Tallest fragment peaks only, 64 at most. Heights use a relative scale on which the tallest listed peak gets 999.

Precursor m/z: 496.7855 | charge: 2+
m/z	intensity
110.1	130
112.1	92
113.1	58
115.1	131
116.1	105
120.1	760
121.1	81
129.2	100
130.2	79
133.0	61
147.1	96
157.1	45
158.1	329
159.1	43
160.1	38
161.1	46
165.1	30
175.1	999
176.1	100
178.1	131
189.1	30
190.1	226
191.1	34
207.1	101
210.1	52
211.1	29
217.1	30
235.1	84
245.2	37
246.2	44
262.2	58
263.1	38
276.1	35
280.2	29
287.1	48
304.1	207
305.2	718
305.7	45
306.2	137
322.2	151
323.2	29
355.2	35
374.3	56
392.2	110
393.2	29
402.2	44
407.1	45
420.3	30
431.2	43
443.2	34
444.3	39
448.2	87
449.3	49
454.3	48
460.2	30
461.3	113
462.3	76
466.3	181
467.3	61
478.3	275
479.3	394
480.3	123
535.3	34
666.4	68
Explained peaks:
| m/z | ion |
|---|---|
| 175.1 | y1 |
| 158.1 | y1-NH3 |
| 478.3 | b4 |
| 157.1 | y1-H2O |
| 246.2 | y2 |
| 444.3 | y4 |
| 460.2 | b4-H2O |
Suggested sequence: VPSH(+57.02)AVVAR
Est. probability: 0.20
Close rivals: (+57.02)-VPSHAVVAR, 0.15
Precursor neutral mass: 991.556 Da

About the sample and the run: The proteins underwent trypsin digestion. Fragmentation mode: HCD. Low-resolution MS/MS; allow 0.5 m/z on fragment masses.